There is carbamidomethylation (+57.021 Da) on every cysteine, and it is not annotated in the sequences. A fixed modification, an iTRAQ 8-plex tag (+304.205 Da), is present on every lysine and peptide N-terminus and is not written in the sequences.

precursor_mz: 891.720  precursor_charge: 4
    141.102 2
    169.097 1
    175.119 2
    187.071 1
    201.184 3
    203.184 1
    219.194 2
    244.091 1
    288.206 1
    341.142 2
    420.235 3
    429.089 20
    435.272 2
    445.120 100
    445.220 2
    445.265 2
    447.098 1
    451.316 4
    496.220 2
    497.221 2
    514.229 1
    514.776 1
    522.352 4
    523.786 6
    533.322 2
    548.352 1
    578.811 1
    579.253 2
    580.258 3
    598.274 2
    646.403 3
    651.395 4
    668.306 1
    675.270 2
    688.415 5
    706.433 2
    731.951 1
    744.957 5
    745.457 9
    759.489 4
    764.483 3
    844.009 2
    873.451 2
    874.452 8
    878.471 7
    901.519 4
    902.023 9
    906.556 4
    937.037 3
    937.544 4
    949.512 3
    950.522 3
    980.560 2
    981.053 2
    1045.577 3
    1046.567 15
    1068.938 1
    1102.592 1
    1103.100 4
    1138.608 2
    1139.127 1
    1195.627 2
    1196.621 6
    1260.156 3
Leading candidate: DLLLFLAERLPTDASEDADQPAGDSAIFLR (99%)
Modifications: only the fixed ones; Molecular formula: C151[13C]7H251N40[15N]O52; Calculated mass: 3562.8462 Da; Share of listed intensity explained: 31%; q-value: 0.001; Neutral mass: 3562.851 Da
Ion assignments:
y(1)+: 175.119
y(2)+: 288.206
y(3)+: 435.272
y(4)+: 548.352
y(6)+: 706.433
y(8)+: 878.471
y(9)+: 949.512
y(10)+: 1046.567
y(10)++: 523.786
b(1)+: 420.235
b(2)+: 533.322
b(3)+: 646.403
b(4)+: 759.489
b(5)+: 906.556
b(9)++: 688.415
b(10)++: 744.957
b(12)++: 844.009
b(13)++: 901.519
b(14)++: 937.037
b(15)++: 980.560
b(17)++: 1102.592
b(19)++: 1195.627
y(10)-H2O++: 514.776
y(11)-H2O++: 578.811
int(AGD): 244.091
int(DQP): 341.142
b(14)++ iso1: 937.544
y(9)+ iso1: 950.522
b(15)++ iso1: 981.053

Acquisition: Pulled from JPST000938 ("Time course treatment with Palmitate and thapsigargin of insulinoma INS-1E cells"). The sample was taken from Rattus rattus. Sample conditions: material: INS-1E insulinoma cells; strain: INS-1E. The protease used was trypsin. Instrument: LTQ Orbitrap Velos, HCD.